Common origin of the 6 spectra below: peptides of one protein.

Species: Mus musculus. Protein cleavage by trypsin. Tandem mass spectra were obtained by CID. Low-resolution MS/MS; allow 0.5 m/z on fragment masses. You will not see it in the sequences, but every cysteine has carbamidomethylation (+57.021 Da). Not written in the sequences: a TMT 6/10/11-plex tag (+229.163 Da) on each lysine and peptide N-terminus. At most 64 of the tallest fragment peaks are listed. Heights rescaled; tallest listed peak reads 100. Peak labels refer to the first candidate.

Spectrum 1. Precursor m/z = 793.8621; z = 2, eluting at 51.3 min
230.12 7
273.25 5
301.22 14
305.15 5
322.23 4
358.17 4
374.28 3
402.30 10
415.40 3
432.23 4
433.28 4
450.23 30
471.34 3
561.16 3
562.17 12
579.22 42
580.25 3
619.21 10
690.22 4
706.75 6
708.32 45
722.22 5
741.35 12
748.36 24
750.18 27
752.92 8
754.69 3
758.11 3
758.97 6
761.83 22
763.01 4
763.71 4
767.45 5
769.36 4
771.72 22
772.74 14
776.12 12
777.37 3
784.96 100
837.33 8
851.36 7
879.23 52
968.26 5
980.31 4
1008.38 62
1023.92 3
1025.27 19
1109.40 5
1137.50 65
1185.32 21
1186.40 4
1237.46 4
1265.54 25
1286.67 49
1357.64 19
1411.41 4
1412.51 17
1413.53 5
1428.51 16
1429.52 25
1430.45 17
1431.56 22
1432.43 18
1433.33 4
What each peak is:
- 322.23: y2
- 450.23: y3
- 579.22: y4
- 708.32: y5
- 837.33: y6
- 968.26: y7
- 1025.27: y8
- 1185.32: y9
- 1286.67: y10
- 301.22: b1
- 402.30: b2
- 562.17: b3
- 619.21: b4
- 750.18: b5
- 879.23: b6
- 1008.38: b7
- 1137.50: b8
- 1265.54: b9
- 1412.51: b10
- 305.15: y2-NH3
- 432.23: y3-H2O
- 561.16: y4-H2O
- 690.22: y5-H2O
- 273.25: a1
- 374.28: a2
- 722.22: a5
- 851.36: a6
- 980.31: a7
- 1109.40: a8
- 1237.46: a9
- 784.96: parent-H2O^2
- 580.25: y4 13C
- 1186.40: y9 13C
- 1413.53: b10 13C
Candidate: ATCGMEEEQFR
Conf.: 99%

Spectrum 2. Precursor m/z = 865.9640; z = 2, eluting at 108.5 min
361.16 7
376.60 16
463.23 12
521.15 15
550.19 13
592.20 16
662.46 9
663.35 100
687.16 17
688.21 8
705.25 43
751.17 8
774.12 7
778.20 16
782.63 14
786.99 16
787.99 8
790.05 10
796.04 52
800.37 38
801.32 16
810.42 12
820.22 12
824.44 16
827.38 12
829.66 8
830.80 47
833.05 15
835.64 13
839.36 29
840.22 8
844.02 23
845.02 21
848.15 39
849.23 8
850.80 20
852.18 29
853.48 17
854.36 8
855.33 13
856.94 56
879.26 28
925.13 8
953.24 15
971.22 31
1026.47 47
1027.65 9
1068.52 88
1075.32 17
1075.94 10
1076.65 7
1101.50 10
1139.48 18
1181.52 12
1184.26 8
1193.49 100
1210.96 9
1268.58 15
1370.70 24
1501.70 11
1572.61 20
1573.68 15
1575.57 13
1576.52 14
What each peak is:
- 463.23: y2
- 550.19: y3
- 663.35: y4
- 778.20: y5
- 879.26: y6
- 1026.47: y7
- 1139.48: y8
- 1370.70: y10
- 361.16: b1
- 521.15: b2
- 592.20: b3
- 705.25: b4
- 852.18: b5
- 953.24: b6
- 1068.52: b7
- 1181.52: b8
- 1268.58: b9
- 687.16: b4-H2O
- 856.94: parent-H2O^2
- 688.21: b4-H2O 13C
- 1027.65: y7 13C
Candidate: MCALFTDLSSK
Conf.: 99%

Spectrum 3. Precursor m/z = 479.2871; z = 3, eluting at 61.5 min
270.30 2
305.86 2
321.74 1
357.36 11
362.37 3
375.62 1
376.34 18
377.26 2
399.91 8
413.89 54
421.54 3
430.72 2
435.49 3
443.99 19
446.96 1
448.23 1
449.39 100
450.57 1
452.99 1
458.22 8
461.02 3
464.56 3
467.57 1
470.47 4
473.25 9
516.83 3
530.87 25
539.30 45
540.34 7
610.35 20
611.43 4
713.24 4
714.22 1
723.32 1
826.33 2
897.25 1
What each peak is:
- 376.34: y1
- 539.30: y2
- 610.35: y3
- 305.86: y3^2
- 362.37: y4^2
- 713.24: b5
- 357.36: b5^2
- 413.89: b6^2
- 449.39: b7^2
- 530.87: b8^2
- 473.25: parent-H2O^3
- 377.26: y1 13C
- 540.34: y2 13C
- 611.43: y3 13C
- 714.22: b5 13C
Candidate: HFAGALAYK
Conf.: 99%

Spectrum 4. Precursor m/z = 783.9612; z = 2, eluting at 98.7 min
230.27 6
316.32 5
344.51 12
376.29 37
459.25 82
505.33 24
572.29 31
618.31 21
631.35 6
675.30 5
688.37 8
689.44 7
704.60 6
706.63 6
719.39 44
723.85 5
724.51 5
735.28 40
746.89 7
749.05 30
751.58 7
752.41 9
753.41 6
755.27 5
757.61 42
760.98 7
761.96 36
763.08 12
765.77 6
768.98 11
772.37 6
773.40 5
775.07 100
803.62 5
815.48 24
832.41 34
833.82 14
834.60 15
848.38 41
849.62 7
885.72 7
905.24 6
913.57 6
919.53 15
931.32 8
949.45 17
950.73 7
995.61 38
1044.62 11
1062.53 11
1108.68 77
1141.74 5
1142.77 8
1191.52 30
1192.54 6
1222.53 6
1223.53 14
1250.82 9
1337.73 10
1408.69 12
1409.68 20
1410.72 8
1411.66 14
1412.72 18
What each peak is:
- 376.29: y1
- 505.33: y2
- 618.31: y3
- 719.39: y4
- 832.41: y5
- 995.61: y6
- 1108.68: y7
- 1223.53: y8
- 459.25: b2
- 572.29: b3
- 735.28: b4
- 848.38: b5
- 949.45: b6
- 1062.53: b7
- 1191.52: b8
- 815.48: y5-NH3
- 931.32: b6-H2O
- 1044.62: b7-H2O
- 316.32: a1
- 775.07: parent-H2O^2
- 1192.54: b8 13C
Candidate: NDLYLTLEK
Conf.: 99%

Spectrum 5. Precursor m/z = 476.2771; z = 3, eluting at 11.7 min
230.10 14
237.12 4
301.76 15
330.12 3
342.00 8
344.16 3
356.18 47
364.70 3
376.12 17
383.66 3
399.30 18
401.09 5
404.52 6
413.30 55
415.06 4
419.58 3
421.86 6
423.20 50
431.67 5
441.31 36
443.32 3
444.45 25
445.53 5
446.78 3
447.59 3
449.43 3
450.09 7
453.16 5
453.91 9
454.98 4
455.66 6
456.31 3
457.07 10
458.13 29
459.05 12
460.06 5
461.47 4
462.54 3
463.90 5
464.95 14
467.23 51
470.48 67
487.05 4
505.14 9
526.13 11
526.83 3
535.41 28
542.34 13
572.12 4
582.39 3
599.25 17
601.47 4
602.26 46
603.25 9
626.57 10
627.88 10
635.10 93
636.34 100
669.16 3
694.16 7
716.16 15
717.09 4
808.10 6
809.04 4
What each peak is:
- 376.12: y1
- 505.14: y2
- 602.26: y3
- 301.76: y3^2
- 716.16: y4
- 542.34: y8^2
- 344.16: b1
- 401.09: b2
- 458.13: b3
- 356.18: b5^2
- 413.30: b6^2
- 526.13: b8^2
- 470.48: parent-H2O^3
- 459.05: b3 13C
- 603.25: y3 13C
- 717.09: y4 13C
Candidate: NGGPRNPEK
Conf.: 99%

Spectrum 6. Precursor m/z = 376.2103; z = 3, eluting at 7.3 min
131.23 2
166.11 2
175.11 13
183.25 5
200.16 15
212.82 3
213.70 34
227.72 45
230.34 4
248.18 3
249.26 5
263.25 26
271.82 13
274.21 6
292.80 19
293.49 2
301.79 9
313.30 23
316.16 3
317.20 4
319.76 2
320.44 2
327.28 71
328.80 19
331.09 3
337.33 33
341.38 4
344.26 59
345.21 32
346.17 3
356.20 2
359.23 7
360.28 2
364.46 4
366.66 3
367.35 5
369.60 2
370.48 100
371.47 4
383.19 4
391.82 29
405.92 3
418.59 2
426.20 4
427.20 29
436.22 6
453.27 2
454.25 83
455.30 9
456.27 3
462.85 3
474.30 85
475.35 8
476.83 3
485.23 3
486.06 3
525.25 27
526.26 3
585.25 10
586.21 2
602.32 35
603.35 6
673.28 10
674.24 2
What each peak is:
- 175.11: y1
- 274.21: y2
- 345.21: y3
- 474.30: y4
- 602.32: y5
- 301.79: y5^2
- 673.28: y6
- 337.33: y6^2
- 317.20: b1
- 454.25: b2
- 227.72: b2^2
- 525.25: b3
- 263.25: b3^2
- 327.28: b4^2
- 391.82: b5^2
- 427.20: b6^2
- 476.83: b7^2
- 585.25: y5-NH3
- 292.80: y5-H2O^2
- 436.22: b2-H2O
- 370.48: parent-H2O^3
- 455.30: b2 13C
- 475.35: y4 13C
- 526.26: b3 13C
- 586.21: y5-NH3 13C
- 603.35: y5 13C
- 674.24: y6 13C
Candidate: SHAQEAVR
Conf.: 99%

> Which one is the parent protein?
Dedicator of cytokinesis protein 3 (Dock3, Q8CIQ7).